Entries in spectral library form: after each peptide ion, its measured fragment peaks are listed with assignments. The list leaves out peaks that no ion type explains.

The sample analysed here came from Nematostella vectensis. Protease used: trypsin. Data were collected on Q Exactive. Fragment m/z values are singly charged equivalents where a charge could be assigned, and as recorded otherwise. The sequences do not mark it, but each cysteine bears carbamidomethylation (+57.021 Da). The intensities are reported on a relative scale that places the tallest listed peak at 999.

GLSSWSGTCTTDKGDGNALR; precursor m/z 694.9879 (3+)
159.0918 161 imm. W
171.1128 134 b2
175.1188 119 y1
240.1333 28 b3-H2O
246.1240 17 int. SW-CO
274.1195 19 int. SW
327.1661 46 b4-H2O
530.3026 86 y5
574.2814 28 y11²⁺
654.3020 52 y12²⁺
689.3127 29 p-NH3³⁺
702.3500 111 y7
704.8229 20 y13²⁺
830.4478 98 y8
869.8915 81 y16²⁺
945.4725 23 y9
1046.5125 180 y10
1147.5521 469 y11
1465.6650 449 y14
1534.6930 130 y15-H2O
1552.6993 999 y15
1825.8098 306 y17
1912.8344 296 y18
Estimated probability: 99%

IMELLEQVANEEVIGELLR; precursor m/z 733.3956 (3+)
175.1191 139 y1
186.0872 37 int. AN
215.1397 24 int. EL-CO
217.1368 157 a2
226.0818 27 int. NE-H2O
227.1749 30 int. LL
228.1342 28 int. QV
240.0967 26 int. EQ-H2O
241.0819 40 int. EE-H2O
243.1334 63 int. EL
244.0921 64 int. NE
245.1318 109 b2
258.1078 45 int. EQ
259.0922 41 int. EE
261.0898 39 int. ME
288.2021 67 y2
300.1548 51 int. IGE
315.1291 36 int. ANE
339.1659 30 int. EQV-H2O
356.2185 53 int. ELL
357.1768 27 int. EQV
371.1912 34 int. LEQ
373.1351 62 int. NEE
374.1748 257 b3
401.2872 120 y3
444.1732 32 int. ANEE
459.2621 34 a4
487.2586 150 b4
530.3300 117 y4
572.3453 34 a5
587.3513 999 y5
600.3430 89 b5
700.4353 895 y6
729.3880 67 b6
799.5039 459 y7
857.4438 144 b7
928.5447 290 y8
956.5098 149 b8
1057.5891 134 y9
1171.6348 206 y10
1225.6368 27 y11-NH3
1242.6685 171 y11
1341.7343 32 y12
Estimated probability: 99%

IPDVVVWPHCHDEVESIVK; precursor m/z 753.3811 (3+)
159.0917 365 imm. W
246.1814 79 y2
312.1555 298 int. PDV
326.1714 64 b3
411.2235 168 int. PDVV
510.2906 80 int. PDVVV
1024.5056 74 y17²⁺
1055.5341 59 y9
1352.6234 237 y11
1449.6774 999 y12
1635.7555 330 y13
1734.8243 359 y14
1833.8947 401 y15
1932.9633 228 y16
2145.0439 472 y18
Estimated probability: 99%